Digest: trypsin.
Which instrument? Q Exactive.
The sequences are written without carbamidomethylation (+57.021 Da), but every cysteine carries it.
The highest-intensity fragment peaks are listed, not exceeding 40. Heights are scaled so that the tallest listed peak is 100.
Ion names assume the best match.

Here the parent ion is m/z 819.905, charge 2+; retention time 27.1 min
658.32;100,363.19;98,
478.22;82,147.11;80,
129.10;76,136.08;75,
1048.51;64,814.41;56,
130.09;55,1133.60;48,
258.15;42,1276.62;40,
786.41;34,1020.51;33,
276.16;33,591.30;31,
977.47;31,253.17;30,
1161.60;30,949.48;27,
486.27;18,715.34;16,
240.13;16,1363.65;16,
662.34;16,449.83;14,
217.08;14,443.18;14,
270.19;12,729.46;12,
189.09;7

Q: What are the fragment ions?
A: 147.11 = y1; 276.16 = y2; 363.19 = y3; 478.22 = y4; 591.30 = y5; 662.34 = y6; 270.19 = b2; 486.27 = b4; 658.32 = b6; 715.34 = b7; 814.41 = b8; 977.47 = b9; 1048.51 = b10; 1161.60 = b11; 1276.62 = b12; 1363.65 = b13; 129.10 = y1-H2O; 130.09 = y1-NH3; 258.15 = y2-H2O; 253.17 = b2-NH3; 786.41 = a8; 949.48 = a9; 1020.51 = a10; 1133.60 = a11; 189.09 = internal SE-CO; 217.08 = internal SE; 136.08 = immonium Y

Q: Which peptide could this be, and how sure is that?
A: LRSEGDGVYALN(deam)SEK - very high, 99%

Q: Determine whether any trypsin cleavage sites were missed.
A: The peptide has 1, after R2.